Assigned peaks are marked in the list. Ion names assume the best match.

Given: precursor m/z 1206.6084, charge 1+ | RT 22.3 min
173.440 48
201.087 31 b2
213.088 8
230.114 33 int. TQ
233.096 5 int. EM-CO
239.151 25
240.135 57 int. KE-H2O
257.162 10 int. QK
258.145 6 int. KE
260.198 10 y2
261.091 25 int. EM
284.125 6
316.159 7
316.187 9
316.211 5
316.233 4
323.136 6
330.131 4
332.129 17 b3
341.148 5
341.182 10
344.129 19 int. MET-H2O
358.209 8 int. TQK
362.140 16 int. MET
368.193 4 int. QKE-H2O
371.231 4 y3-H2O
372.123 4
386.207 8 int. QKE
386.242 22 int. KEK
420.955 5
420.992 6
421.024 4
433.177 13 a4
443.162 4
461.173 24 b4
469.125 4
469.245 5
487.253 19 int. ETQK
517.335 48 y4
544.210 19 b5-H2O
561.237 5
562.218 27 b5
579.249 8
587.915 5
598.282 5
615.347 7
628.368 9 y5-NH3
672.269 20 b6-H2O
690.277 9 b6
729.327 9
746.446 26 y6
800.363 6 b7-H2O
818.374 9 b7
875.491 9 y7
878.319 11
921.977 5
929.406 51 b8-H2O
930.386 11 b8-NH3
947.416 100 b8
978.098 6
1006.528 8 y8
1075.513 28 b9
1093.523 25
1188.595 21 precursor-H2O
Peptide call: AEMETQKEKI [0.99]
PTMs: none | Precursor error: +4.1 ppm | Intensity explained: 74% | Bond coverage: 8 of 9 | Neutral mass: 1205.601 Da

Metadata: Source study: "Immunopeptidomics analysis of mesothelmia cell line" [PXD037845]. The sample was taken from Homo sapiens. Cryomilled cells lysed in IGEPAL buffer; HLA-I complexes captured with W6/32 antibody, eluted with 10% acetic acid, RP-HPLC fractionated into 48 fractions concatenated to 10; nanoLC C18 Orbitrap Fusion DDA, HCD, no enzyme. Protease: none. The experiment used Orbitrap Fusion as its mass spectrometer.